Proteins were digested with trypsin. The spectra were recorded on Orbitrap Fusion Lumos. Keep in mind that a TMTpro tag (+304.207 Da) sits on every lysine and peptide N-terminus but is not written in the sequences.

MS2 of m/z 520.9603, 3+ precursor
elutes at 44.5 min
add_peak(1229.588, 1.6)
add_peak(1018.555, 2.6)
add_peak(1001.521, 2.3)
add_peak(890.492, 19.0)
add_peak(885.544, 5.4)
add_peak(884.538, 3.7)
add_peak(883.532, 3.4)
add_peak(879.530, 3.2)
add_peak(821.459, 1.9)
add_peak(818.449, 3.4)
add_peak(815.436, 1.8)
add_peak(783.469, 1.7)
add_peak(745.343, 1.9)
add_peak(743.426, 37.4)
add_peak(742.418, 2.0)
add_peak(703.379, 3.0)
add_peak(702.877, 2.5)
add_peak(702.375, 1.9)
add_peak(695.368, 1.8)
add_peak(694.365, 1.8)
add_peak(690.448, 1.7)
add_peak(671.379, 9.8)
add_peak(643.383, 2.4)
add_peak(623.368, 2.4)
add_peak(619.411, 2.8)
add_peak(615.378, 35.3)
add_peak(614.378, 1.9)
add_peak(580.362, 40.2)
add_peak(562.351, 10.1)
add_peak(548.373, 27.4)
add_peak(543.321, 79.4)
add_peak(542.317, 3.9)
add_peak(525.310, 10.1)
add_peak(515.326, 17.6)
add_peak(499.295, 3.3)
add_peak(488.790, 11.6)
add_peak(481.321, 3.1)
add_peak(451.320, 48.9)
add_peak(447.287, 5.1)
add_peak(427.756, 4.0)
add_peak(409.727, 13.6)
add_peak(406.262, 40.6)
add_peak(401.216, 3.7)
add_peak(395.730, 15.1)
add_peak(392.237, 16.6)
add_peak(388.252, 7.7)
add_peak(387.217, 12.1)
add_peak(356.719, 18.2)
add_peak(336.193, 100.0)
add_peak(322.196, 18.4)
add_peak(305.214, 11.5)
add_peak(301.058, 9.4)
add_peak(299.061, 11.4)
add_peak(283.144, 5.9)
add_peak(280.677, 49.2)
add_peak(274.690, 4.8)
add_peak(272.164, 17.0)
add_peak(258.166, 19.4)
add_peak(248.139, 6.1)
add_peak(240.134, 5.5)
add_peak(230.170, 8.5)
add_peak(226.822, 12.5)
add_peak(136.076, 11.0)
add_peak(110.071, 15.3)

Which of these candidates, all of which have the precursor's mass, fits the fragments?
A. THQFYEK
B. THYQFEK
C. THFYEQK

Best fit: A
Ion types: b and y; matched: 12 for A, 6 for B and 5 for C.

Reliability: 99%
Assignments: {"y1": 451.320, "y2": 580.362, "y3": 743.426, "y4": 890.492, "y5": 1018.555, "b1": 406.262, "b2": 543.321, "b2(2+)": 272.164, "b3": 671.379, "b3(2+)": 336.193, "b4": 818.449, "b4(2+)": 409.727, "y2-H2O": 562.351, "y5-NH3": 1001.521, "b2-H2O": 525.310, "b4-NH3(2+)": 401.216, "a2": 515.326, "a3": 643.383, "immonium H": 110.071, "immonium Y": 136.076, "tag ion": 305.214}